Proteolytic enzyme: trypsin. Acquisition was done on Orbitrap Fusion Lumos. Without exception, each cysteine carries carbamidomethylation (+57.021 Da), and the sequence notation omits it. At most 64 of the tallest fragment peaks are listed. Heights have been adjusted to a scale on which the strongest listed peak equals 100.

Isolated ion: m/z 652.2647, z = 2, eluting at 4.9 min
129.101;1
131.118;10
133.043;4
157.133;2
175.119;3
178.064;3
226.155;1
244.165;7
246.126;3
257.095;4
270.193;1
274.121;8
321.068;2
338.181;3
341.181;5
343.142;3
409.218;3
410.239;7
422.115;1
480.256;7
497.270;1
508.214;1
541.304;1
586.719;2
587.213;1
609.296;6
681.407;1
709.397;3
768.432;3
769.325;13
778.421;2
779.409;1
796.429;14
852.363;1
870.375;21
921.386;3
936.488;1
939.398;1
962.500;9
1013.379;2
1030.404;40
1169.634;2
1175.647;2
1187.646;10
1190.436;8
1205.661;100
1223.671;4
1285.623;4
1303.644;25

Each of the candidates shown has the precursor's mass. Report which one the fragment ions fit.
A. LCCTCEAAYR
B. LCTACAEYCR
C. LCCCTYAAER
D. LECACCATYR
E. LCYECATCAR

A

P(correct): 99%
Interpreted peaks:
175.119	y1+
338.181	y2+
409.218	y3+
480.256	y4+
609.296	y5+
769.325	y6+
870.375	y7+
1030.404	y8+
1190.436	y9+
274.121	b2+
852.363	y7-H2O+
1013.379	y8-NH3+
586.719	y9-H2O++
587.213	y9-NH3++
246.126	a2+
422.115	internal CCT
133.043	imm(C(cam))